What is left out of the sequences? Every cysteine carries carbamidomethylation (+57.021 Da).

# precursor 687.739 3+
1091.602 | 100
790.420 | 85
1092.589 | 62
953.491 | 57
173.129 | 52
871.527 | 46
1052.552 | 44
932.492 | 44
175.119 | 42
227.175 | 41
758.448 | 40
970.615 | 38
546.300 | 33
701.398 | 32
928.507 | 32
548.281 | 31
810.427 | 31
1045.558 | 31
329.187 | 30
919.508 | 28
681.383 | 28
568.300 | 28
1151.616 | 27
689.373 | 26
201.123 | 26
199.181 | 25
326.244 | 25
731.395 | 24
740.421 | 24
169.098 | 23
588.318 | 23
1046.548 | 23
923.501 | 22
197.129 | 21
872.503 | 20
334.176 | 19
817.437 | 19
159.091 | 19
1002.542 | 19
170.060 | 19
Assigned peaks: [(175.119, "y_1 +R"), (568.300, "y_5"), (681.383, "y_6 +I"), (810.427, "y_7 +E"), (923.501, "y_8 +L"), (1091.602, "y_10 +PA"), (546.300, "y_10++"), (758.448, "b_7"), (871.527, "b_8 +I"), (970.615, "b_9 +V"), (740.421, "b_7-H2O")]
Candidate sequences:
#1 K[+14.0157]ISSIQSIVPALEIANAHR (35%)
Precursor neutral mass: 2060.195 Da

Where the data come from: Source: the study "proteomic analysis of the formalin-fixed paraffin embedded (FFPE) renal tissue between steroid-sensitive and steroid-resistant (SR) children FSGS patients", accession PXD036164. Species: Homo sapiens. Sample conditions: material: kidney biopsy, formalin-fixed paraffin-embedded; clinical group: focal segmental glomerulosclerosis (children). Enzyme: trypsin. Mass spectrometer Q Exactive HF, fragmentation HCD.